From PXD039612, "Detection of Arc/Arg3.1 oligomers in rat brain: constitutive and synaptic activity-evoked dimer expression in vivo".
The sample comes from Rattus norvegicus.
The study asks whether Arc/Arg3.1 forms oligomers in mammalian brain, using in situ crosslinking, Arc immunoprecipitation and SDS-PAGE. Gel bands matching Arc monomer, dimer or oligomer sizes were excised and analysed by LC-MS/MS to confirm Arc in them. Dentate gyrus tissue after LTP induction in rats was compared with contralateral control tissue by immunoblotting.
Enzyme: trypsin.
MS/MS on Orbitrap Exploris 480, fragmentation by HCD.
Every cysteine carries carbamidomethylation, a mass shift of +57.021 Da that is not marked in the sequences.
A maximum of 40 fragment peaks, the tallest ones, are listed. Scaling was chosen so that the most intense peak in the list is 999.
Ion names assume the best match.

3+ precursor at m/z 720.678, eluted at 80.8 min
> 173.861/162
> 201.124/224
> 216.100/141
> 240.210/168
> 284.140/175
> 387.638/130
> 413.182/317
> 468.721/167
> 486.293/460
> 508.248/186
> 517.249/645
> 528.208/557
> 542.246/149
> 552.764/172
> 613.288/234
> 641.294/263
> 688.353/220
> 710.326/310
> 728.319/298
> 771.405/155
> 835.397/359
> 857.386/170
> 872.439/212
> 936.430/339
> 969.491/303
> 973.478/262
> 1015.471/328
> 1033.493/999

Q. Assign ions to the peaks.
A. y4 = 486.293, y6 = 688.353, y7 = 835.397, y8 = 936.430, y8(2+) = 468.721, y9 = 1033.493, y9(2+) = 517.249, y10(2+) = 552.764, b2 = 201.124, b5 = 613.288, b6 = 728.319, y8-CH4SO = 872.439, y9-CH4SO = 969.491, y9-H2O = 1015.471, y9-H2O(2+) = 508.248, b6-H2O = 710.326, int SQ = 216.100, int PW = 284.140, int PWE = 413.182, int PWED = 528.208, int PWEDL = 641.294

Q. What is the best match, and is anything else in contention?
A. LSPWEDLSQAPTM(+15.99)DSPLEK
Match confidence: 0.99
Not ruled out: -

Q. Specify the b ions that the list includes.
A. b2, b5 and b6.

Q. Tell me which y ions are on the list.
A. y4, y6, y7, y8, y9 and y10.

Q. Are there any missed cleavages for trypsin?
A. None were missed.